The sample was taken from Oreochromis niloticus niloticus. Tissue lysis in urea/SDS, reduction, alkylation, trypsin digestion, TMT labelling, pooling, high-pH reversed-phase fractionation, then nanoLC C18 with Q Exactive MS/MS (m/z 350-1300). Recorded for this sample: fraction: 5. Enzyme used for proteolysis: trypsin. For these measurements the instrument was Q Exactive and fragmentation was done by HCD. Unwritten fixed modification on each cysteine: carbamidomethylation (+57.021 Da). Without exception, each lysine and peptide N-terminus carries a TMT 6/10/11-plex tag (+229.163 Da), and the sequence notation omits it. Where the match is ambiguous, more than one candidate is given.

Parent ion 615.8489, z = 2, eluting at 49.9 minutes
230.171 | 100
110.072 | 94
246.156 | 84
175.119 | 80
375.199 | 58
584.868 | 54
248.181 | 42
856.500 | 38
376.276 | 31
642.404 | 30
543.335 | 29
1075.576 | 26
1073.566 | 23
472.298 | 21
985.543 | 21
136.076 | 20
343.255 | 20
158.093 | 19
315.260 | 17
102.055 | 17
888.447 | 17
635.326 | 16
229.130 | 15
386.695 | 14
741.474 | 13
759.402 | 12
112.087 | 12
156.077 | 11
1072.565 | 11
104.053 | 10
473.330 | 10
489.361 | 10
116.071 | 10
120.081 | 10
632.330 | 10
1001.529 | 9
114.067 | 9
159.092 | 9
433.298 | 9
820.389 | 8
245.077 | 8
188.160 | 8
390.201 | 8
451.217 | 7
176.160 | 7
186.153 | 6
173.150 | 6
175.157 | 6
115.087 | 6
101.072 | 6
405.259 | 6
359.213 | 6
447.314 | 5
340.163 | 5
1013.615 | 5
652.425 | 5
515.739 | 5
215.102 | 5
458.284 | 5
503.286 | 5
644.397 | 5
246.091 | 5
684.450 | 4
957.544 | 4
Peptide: LEAVVDEAR (confident)
Mods: only the fixed ones | Theoretical neutral mass: 1229.6819 Da | Matched intensity: 51% | Neutral mass: 1229.683 Da
Explained peaks:
- tag ion, 230.171
- y2, 246.156
- y1, 175.119
- y3, 375.199
- b6, 856.500
- b4, 642.404
- b3, 543.335
- b2, 472.298
- b7, 985.543
- b1, 343.255
- y1-NH3, 158.093
- a1, 315.260
- E immonium, 102.055
- y8, 888.447
- y2-NH3, 229.130
- b5, 741.474
- y7, 759.402
- R-NH3 immonium, 112.087
- a7, 957.544